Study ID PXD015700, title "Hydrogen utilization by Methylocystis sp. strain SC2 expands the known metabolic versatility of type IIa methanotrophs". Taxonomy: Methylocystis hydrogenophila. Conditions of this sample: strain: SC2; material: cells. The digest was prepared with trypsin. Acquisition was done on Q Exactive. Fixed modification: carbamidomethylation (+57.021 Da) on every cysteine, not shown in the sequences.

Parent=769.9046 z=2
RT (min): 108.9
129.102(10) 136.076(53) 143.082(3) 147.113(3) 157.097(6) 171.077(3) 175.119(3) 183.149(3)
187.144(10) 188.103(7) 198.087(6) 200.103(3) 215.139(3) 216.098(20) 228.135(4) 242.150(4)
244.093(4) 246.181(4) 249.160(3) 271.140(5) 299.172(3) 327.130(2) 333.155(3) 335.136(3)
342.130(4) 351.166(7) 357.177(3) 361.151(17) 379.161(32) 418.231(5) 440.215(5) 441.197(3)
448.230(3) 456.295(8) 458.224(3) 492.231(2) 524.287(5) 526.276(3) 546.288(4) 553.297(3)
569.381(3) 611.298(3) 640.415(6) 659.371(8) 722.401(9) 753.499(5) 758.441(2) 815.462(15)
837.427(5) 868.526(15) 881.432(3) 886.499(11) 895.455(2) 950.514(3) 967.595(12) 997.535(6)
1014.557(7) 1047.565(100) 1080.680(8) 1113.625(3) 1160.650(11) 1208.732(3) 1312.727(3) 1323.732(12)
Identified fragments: 1047.565 -> y9, 136.076 -> imm(Y), 379.161 -> b3, 216.098 -> b2, 361.151 -> b3-H2O, 1160.650 -> y10, 722.401 -> y6, 188.103 -> a2, 351.166 -> a3, 198.087 -> b2-H2O, 524.287 -> y9++, 837.427 -> y7, 175.119 -> y1, 950.514 -> y8
First choice: NTYIPLDMVFIGR
Certainty: 99%
Mods: none
Calculated mass: 1537.7963 Da
Error: -1.1 ppm
Intensity explained: 52%
Bond coverage: 7 of 12
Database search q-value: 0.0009
Precursor neutral mass: 1537.795 Da
Order not shown by the fragments: N1-T2, M8-G12